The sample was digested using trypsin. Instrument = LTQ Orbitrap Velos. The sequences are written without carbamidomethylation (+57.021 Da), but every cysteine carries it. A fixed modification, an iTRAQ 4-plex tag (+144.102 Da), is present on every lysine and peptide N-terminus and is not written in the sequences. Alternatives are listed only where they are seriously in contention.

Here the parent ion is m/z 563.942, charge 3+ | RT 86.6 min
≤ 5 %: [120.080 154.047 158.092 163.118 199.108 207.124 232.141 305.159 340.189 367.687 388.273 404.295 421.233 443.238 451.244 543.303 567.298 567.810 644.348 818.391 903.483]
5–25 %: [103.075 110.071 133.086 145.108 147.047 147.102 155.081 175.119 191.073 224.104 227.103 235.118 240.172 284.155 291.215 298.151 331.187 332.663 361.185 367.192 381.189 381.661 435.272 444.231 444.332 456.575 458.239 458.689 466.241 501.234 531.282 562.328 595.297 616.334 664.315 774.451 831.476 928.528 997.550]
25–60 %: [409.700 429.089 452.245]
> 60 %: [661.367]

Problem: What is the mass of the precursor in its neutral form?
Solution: 1688.804 Da, where the mass equals 3 times (m/z − 1.00728).

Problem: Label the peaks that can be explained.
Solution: {"110.071": "immonium H", "120.080": "immonium F", "145.108": "tag ion", "155.081": "internal-PG", "158.092": "y1-NH3", "175.119": "y1", "199.108": "internal-EP-CO", "207.124": "internal-PH-CO", "227.103": "internal-EP", "232.141": "b1", "235.118": "internal-PH", "298.151": "b4(2+)", "305.159": "y2-NH3", "331.187": "y5(2+)", "332.663": "b5-H3PO4(2+)", "340.189": "internal-IPE", "361.185": "b2", "381.189": "b6-H3PO4(2+)", "409.700": "b7-H3PO4(2+)", "435.272": "y3", "458.239": "b3", "458.689": "b7(2+)", "466.241": "b8-H3PO4(2+)", "531.282": "parent-H3PO4(3+)", "567.298": "a4", "567.810": "y10-H3PO4(2+)", "595.297": "b4", "616.334": "y11-H3PO4(2+)", "644.348": "y5-NH3", "661.367": "y5", "664.315": "b5-H3PO4", "774.451": "y6", "818.391": "b7-H3PO4", "831.476": "y7", "928.528": "y8", "997.550": "y9-H3PO4"}

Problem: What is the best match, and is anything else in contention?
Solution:
#1 SEPHS[+79.9663]PGIPEIFR, 99%

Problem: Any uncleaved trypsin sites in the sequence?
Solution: None.

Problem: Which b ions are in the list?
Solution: b1, b2, b3, b4 and b7.